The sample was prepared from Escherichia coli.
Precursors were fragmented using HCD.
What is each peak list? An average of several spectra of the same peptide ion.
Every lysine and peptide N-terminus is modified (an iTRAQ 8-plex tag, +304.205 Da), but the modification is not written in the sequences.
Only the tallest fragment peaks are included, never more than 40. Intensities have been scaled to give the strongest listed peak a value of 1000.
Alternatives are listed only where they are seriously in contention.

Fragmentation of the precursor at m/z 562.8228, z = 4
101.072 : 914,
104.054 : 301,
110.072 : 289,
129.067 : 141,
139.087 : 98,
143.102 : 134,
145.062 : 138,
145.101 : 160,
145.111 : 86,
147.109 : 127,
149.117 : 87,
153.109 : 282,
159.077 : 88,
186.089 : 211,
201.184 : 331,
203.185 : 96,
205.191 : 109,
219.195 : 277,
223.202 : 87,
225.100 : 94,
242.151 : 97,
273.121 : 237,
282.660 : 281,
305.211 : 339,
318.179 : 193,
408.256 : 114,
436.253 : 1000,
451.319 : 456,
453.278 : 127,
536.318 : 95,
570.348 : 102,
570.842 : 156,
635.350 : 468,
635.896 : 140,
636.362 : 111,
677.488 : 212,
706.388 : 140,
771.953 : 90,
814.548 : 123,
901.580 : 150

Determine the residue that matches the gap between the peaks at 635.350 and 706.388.
With a residue mass of 71.037, alanine (A) matches the gap of 71.038.

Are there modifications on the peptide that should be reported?
No.

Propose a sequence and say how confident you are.
MQAASGQLQQSHLLK
Confidence: 99%
Competing matches: n/a

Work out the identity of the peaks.
451.319	y1
677.488	y3
814.548	y4
901.580	y5
635.896	y8^2+
771.953	y11^2+
436.253	b1
635.350	b3
706.388	b4
570.348	y7-H2O^2+
570.842	y7-NH3^2+
408.256	a1
536.318	a2
145.062	internal SG
159.077	internal AS
186.089	internal GQ
225.100	internal SH
242.151	internal QL
273.121	internal SGQ
101.072	Imm-Q
104.054	Imm-M
110.072	Imm-H
305.211	tag ion
636.362	b3 13C